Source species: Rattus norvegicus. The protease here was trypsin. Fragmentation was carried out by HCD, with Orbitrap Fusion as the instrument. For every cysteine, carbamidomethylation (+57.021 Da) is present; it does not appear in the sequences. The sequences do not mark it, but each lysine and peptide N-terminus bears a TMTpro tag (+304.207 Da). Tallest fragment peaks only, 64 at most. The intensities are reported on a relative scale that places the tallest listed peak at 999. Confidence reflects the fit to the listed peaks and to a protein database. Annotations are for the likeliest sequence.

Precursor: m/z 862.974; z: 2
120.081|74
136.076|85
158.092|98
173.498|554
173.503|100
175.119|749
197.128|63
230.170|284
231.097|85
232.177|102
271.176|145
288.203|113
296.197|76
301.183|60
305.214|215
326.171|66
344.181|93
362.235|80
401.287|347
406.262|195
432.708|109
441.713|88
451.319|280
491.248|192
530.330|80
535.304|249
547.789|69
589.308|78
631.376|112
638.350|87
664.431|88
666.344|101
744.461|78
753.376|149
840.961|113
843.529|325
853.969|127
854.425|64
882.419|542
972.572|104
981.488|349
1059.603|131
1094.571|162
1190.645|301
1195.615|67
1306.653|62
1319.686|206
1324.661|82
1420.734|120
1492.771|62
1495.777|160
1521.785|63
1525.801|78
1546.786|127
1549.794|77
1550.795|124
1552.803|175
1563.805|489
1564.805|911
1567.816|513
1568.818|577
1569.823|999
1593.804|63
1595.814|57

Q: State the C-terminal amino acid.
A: R = arginine.

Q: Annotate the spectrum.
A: 175.119 [y1+ +R], 288.203 [y2+ +L], 401.287 [y3+ +I], 530.330 [y4+ +E], 631.376 [y5+ +T], 744.461 [y6+ +L], 843.529 [y7+ +V], 972.572 [y8+ +E], 1059.603 [y9+ +S], 1190.645 [y10+ +M], 1319.686 [y11+ +E], 406.262 [b1+ +T], 535.304 [b2+ +E], 666.344 [b3+ +M], 753.376 [b4+ +S], 882.419 [b5+ +E], 981.488 [b6+ +V], 1094.571 [b7+ +L], 1195.615 [b8+ +T], 1324.661 [b9+ +E], 158.092 [y1-NH3+], 271.176 [y2-NH3+], 1306.653 [b9-H2O+], 638.350 [a3+], 854.425 [a5+], 853.969 [parent-H2O++], 326.171 [LTE-H2O internal], 344.181 [LTE internal], 305.214 [tag ion]

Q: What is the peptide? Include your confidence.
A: TEMSEVLTEILR
Estimated confidence: 0.99

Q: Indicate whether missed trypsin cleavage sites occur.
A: Missed sites: 0.

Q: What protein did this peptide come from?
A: Mitochondrial import inner membrane translocase subunit TIM44 (Timm44, O35094), residues 295 to 306.

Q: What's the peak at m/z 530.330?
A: m/z 530.330 corresponds to y4+, i.e. the last 4 residues (EILR), charge 1+.

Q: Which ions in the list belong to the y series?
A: y1, y2, y3, y4, y5, y6, y7, y8, y9, y10 and y11.